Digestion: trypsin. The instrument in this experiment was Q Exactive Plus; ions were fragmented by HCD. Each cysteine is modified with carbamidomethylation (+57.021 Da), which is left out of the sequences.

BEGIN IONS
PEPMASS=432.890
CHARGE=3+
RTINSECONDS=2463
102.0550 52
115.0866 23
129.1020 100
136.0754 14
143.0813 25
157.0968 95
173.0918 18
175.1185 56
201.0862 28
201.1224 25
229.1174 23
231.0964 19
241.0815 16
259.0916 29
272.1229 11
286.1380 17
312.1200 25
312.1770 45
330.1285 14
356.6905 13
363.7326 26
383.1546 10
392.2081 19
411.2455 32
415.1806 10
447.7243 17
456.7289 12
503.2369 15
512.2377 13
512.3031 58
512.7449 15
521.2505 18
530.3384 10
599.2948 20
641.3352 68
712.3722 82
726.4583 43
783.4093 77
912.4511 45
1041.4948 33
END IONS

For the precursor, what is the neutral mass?
Subtract 1.00728 from the m/z and multiply the result by 3: 1295.648 Da.

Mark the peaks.
- 175.1185: y1
- 312.1770: y2
- 411.2455: y3
- 641.3352: y5
- 712.3722: y6
- 356.6905: y6 2+
- 783.4093: y7
- 392.2081: y7 2+
- 912.4511: y8
- 456.7289: y8 2+
- 1041.4948: y9
- 521.2505: y9 2+
- 599.2948: y11 2+
- 157.0968: b2
- 447.7243: y8-H2O 2+
- 129.1020: a2
- 115.0866: internal-AA-CO
- 143.0813: internal-AA
- 173.0918: internal-EA-CO
- 201.0862: internal-EA
- 201.1224: internal-TV
- 229.1174: internal-VE
- 231.0964: internal-ET
- 241.0815: internal-EE-H2O
- 259.0916: internal-EE
- 272.1229: internal-EAA
- 286.1380: internal-GVE
- 312.1200: internal-EEA-H2O
- 330.1285: internal-EEA
- 415.1806: internal-GVEE
- 102.0550: imm. E

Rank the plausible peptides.
VGVEEAAETVHR
ID confidence: 0.99
Lower-ranked matches: none in contention

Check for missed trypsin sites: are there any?
No missed sites.

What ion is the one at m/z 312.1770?
The signal at m/z 312.1770 corresponds to y2, namely the last 2 residues (HR), charge 1+.